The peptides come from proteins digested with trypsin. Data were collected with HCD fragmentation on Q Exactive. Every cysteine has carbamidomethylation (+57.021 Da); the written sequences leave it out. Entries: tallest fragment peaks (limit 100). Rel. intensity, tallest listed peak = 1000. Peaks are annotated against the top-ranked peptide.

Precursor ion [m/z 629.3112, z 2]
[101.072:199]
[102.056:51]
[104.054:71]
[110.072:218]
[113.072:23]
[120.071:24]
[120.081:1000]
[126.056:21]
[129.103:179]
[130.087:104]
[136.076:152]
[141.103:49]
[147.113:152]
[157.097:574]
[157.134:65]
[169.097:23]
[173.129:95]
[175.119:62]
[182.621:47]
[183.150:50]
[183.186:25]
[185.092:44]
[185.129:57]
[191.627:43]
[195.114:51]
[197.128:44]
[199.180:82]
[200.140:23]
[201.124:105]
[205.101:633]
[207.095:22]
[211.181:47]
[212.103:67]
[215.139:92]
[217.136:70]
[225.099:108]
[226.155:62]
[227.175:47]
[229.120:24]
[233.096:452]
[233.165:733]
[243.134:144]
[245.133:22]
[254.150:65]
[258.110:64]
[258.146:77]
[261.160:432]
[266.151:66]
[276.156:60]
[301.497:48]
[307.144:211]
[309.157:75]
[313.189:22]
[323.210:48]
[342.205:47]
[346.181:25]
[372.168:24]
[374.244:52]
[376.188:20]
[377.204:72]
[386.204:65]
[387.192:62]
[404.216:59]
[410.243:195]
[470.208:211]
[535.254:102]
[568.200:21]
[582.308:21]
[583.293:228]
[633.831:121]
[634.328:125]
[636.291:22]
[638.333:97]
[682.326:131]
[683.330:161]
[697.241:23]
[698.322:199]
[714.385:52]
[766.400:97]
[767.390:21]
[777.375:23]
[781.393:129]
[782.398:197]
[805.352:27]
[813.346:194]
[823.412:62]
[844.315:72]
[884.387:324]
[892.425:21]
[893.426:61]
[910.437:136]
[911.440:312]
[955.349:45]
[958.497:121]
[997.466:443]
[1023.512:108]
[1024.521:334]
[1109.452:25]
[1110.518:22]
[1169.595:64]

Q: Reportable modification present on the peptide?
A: Yes. Reportable: deamidation on N6.

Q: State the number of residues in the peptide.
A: It has 10 residues.

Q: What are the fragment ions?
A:
- 120.081: immonium F
- 129.103: y1-H2O
- 130.087: y1-NH3
- 136.076: immonium Y
- 147.113: y1
- 233.165: a2
- 261.160: b2
- 307.144: y2
- 374.244: b3
- 470.208: y3
- 583.293: y4
- 698.322: y5
- 813.346: y6
- 884.387: y7
- 997.466: y8

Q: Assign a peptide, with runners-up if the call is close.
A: FLLADN[Deamidated]LYCK (prob. 0.99)